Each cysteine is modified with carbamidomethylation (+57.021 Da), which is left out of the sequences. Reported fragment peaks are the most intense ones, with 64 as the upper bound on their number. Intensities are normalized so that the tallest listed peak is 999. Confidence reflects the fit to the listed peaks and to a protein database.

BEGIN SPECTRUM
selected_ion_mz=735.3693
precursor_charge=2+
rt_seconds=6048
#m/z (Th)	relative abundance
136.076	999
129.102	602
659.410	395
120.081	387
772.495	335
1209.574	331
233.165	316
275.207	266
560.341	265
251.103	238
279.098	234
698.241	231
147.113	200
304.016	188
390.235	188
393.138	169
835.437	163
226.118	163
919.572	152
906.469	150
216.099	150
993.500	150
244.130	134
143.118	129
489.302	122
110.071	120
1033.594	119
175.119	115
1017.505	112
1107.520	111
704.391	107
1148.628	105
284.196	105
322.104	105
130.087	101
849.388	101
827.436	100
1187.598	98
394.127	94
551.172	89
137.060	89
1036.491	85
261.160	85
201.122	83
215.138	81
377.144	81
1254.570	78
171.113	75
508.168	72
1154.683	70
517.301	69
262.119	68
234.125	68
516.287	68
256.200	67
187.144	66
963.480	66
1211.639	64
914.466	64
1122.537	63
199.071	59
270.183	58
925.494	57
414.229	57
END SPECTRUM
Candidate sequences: {"FISESAMSELISR": "99%"}
Modified residues: none
Chemical formula: C63H104N16O22S
Theoretical neutral mass: 1468.7232 Da
Precursor error: +0.6 ppm
Explained intensity: 19%
Backbone bonds with an ion: 7 of 12
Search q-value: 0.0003
Precursor neutral mass: 1468.724 Da
Fragment ions:
y1 175.119
y6 704.391
y7 835.437
y8 906.469
y9 993.500
y10 1122.537
y11 1209.574
b2 261.160
a2 233.165
immonium F 120.081

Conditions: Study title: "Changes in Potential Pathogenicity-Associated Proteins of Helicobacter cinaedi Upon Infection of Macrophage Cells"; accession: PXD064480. Sampled organism(s): Helicobacter cinaedi CCUG 18818 = ATCC BAA-847. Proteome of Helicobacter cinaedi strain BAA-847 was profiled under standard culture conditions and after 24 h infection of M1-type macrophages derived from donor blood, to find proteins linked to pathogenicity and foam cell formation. Bacterial cells lysed in SDS/urea, reduced with DTT, alkylated with iodoacetamide, trypsin digested, StageTip desalted; nanoLC on 50 cm C18 column, Q Exactive HF-X DDA top-15 HCD; Mascot and X! Tandem search. Experimental condition: strain: ATCC BAA-847. Protease used: trypsin.